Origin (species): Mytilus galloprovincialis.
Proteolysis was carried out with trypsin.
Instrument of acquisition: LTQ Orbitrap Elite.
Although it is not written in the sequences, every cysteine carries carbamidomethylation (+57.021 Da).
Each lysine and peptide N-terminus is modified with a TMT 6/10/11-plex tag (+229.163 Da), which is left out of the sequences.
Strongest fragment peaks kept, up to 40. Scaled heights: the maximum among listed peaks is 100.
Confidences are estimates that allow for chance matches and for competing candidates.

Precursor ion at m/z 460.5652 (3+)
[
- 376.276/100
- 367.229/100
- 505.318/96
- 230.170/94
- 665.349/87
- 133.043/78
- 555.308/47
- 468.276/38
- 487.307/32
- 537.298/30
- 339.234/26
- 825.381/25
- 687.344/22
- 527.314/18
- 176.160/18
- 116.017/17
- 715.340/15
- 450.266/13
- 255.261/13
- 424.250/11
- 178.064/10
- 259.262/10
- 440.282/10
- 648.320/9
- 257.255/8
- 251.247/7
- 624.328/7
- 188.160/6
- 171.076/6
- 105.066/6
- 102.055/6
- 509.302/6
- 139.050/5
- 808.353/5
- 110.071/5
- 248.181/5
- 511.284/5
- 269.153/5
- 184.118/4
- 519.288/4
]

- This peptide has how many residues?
  Residue count: 7.

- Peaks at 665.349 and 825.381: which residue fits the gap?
  Difference 160.032, in line with cysteine (C) with carbamidomethylation (residue mass 160.031).

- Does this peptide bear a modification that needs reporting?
  No, none.

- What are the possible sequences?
  - HTSCCEK 0.99

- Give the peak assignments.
  376.28 is y1, 505.32 is y2, 665.35 is y3, 825.38 is y4, 367.23 is b1, 184.12 is b1++, 468.28 is b2, 555.31 is b3, 715.34 is b4, 487.31 is y2-H2O, 648.32 is y3-NH3, 808.35 is y4-NH3, 450.27 is b2-H2O, 537.30 is b3-H2O, 269.15 is b3-H2O++, 339.23 is a1, 440.28 is a2, 527.31 is a3, 687.34 is a4, 102.06 is imm E, 110.07 is imm H, 133.04 is imm C(cam), 230.17 is whole tag

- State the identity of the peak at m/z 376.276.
  Peak m/z 376.276 -> y1: the last residue (K), charge 1+.

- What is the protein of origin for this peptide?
  Fibrinogen C-terminal domain-containing protein (MGAL_10B030264, A0A8B6HQ85), residues 48 to 54 (other genes whose proteins hold it: 1).

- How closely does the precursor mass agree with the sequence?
  Expected m/z 460.5652; deviation -0.1 ppm.

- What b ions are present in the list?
  b1, b2, b3 and b4.